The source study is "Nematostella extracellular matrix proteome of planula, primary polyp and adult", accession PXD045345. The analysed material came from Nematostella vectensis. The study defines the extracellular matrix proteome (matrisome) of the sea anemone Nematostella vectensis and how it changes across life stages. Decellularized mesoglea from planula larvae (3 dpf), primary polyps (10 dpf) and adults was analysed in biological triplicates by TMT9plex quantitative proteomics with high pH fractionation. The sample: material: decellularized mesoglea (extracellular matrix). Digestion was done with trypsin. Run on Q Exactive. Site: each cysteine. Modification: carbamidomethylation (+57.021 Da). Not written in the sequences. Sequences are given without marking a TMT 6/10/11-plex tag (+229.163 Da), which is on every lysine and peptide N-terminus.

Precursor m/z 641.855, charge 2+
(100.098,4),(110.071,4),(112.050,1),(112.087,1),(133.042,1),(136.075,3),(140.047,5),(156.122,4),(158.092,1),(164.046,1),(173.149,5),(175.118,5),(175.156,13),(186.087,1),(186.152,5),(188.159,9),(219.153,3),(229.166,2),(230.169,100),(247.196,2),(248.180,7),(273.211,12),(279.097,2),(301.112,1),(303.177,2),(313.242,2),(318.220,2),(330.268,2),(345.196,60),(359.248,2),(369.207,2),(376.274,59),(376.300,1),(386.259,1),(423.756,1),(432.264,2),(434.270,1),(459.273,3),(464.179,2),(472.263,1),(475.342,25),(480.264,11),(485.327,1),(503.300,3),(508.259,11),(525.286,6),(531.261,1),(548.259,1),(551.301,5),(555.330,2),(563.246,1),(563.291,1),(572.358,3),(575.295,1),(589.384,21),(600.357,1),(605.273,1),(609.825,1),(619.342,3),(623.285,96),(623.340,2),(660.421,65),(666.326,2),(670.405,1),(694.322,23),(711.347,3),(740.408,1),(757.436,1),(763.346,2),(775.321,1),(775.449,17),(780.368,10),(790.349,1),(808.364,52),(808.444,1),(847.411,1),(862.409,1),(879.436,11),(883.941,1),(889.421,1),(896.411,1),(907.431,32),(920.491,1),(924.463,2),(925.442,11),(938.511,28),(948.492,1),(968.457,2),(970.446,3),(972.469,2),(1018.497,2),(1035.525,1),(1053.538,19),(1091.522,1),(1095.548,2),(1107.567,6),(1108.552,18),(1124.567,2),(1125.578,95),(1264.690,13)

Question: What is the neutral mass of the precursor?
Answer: Multiplying (m/z − 1.00728) by 2 gives a neutral mass of 1281.695 Da.

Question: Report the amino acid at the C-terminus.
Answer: That is lysine (K).

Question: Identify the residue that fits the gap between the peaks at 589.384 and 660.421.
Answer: For a gap of 71.037, the match is alanine (A), with residue mass 71.037.

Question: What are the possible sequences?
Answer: {"DYDANVK": 0.99}

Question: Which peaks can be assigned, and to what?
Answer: 376.274 = y1; 475.342 = y2; 589.384 = y3; 660.421 = y4; 775.449 = y5; 938.511 = y6; 345.196 = b1; 508.259 = b2; 623.285 = b3; 694.322 = b4; 808.364 = b5; 907.431 = b6; 359.248 = y1-NH3; 572.358 = y3-NH3; 757.436 = y5-H2O; 605.273 = b3-H2O; 790.349 = b5-H2O; 889.421 = b6-H2O; 480.264 = a2; 666.326 = a4; 780.368 = a5; 879.436 = a6; 158.092 = AN-CO internal; 186.087 = AN internal; 279.097 = YD internal; 301.112 = DAN internal; 464.179 = YDAN internal; 136.075 = imm Y; 230.169 = whole tag